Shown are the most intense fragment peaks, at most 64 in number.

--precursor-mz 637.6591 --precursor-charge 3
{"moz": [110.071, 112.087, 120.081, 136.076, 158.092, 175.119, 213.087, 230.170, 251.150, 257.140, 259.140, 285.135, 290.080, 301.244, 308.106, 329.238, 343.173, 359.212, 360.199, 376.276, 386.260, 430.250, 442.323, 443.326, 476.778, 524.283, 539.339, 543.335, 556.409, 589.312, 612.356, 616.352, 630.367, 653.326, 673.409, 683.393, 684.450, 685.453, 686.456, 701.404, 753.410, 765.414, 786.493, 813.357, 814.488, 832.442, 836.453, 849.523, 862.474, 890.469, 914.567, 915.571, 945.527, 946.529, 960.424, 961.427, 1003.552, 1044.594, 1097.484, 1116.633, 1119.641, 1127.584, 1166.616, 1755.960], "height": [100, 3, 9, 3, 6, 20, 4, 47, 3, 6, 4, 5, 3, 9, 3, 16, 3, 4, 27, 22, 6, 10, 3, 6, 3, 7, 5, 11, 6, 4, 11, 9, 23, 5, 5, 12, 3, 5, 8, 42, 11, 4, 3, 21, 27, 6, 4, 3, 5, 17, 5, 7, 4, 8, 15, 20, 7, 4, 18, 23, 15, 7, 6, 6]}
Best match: [TMT6plex]-EAISALHFC[Carbamidomethyl]ETFTR
Reliability: 99%
Calculated monoisotopic mass: 1909.9559 Da
Cleavages seen: 11 of 13
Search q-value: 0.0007
Source protein: Syntaxin-binding protein 5 (STXBP5, Q5T5C0)
Position in protein: 792-805
Neutral mass: 1909.955 Da
Order not fixed by the main ion series: T11-T13
Peak identities:
ion	m/z
H immonium	110.071
whole tag	230.170
b5	701.404
b6	814.488
b4	630.367
y6	813.357
y1	175.119
y8	1097.484
y7	960.424
b5-18	683.393
b3	543.335
b4-18	612.356
b2	430.250
F immonium	120.081
y4	524.283
internal HF-28	257.140
y1-17	158.092
a5	673.409
y5	653.326
internal HF	285.135
b1	359.212
y2-17	259.140
a6	786.493
R-17 immonium	112.087
internal LH	251.150
internal C[Carbamidomethyl]E	290.080
internal FC[Carbamidomethyl]	308.106

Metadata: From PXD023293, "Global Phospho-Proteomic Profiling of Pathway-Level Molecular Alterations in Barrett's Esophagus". Sample: Homo sapiens. Protease: trypsin. Note that the instrument was Q Exactive HF-X. Note that fragments of known charge are reported as if singly charged.